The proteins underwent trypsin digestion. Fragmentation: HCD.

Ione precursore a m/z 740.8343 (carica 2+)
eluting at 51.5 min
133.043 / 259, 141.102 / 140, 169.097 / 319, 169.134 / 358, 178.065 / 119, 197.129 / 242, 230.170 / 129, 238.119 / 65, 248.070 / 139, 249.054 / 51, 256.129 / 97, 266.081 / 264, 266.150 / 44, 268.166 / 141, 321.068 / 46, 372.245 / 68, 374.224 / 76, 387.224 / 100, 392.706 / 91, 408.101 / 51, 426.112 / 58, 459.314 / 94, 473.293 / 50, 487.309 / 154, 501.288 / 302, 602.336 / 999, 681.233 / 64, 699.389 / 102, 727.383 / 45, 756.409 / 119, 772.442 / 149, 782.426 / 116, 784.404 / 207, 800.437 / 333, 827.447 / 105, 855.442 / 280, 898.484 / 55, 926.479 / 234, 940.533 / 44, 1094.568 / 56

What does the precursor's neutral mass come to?
Result 1479.654 Da; calc: (m/z − 1.00728) × 2.

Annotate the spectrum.
immonium C(cam) at 133.04, intact tag at 230.17, PAS-H2O internal at 238.12, y2-H2O at 248.07, PAS internal at 256.13, y2 at 266.08, b2 at 374.22, y3-H2O at 408.10, y3 at 426.11, a3 at 459.31, b3 at 487.31, b4 at 602.34, y6 at 681.23, b5 at 699.39, a6 at 772.44, b6-H2O at 782.43, b6 at 800.44

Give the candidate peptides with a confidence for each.
(tmt)-SGLDPTPASC(cam)C(cam)S
Confidence in the match: 0.99

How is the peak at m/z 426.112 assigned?
The peak at m/z 426.112 is y3: the last 3 residues (CCS), charge 1+.

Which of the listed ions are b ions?
b2, b3, b4, b5 and b6.

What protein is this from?
Thioredoxin reductase 1, mitochondrial (Trxr1, P91938), residues 585 to 596.